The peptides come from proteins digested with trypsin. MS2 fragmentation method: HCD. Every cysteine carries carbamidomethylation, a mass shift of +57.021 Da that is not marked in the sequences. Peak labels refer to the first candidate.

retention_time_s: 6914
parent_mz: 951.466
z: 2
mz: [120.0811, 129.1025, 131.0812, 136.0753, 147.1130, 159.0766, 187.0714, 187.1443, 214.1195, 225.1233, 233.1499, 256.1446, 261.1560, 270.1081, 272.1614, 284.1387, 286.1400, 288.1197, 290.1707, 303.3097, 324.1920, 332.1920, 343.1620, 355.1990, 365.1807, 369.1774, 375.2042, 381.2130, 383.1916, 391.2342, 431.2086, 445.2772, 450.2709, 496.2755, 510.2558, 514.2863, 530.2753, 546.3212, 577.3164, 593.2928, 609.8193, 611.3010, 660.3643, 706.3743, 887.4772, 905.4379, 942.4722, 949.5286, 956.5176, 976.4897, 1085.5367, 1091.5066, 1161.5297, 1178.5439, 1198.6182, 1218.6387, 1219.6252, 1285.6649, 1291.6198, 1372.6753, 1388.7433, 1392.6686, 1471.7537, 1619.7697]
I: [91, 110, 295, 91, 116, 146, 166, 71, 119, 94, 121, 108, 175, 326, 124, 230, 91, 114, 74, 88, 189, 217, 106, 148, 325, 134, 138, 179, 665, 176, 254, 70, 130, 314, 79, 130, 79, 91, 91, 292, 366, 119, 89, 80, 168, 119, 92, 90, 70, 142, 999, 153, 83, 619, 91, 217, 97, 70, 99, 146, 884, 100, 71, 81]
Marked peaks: y(1) +K = 147.1130, y(3) +GG = 261.1560, y(4) +A = 332.1920, y(5) +L = 445.2772, y(6) +T = 546.3212, y(7) +N = 660.3643, y(9) +NM = 905.4379, y(10) +A = 976.4897, y(11) +D = 1091.5066, y(12) +S = 1178.5439, y(13) +I = 1291.6198, y(14) +T = 1392.6686, b(2) +[Gln->pyro-Glu]-QL = 225.1233, b(3) +V = 324.1920, b(4) +G = 381.2130, b(5) +E = 510.2558, b(6) +T = 611.3010, y(1)-H2O = 129.1025, y(12)-NH3 = 1161.5297, b(6)-H2O = 593.2928, b(7)-H2O = 706.3743, precursor-H2O++ = 942.4722, GET-H2O internal = 270.1081, VGE internal = 286.1400, GET internal = 288.1197
Possible sequences:
- [Gln->pyro-Glu]-QLVGETISDANMNTLAGGK, probability 99%
Modified residues: cyclisation to pyroglutamate on the N-terminus
Formula: C79H132N22O30S
Monoisotopic mass: 1900.9200 Da
Measured neutral mass: 1900.917 Da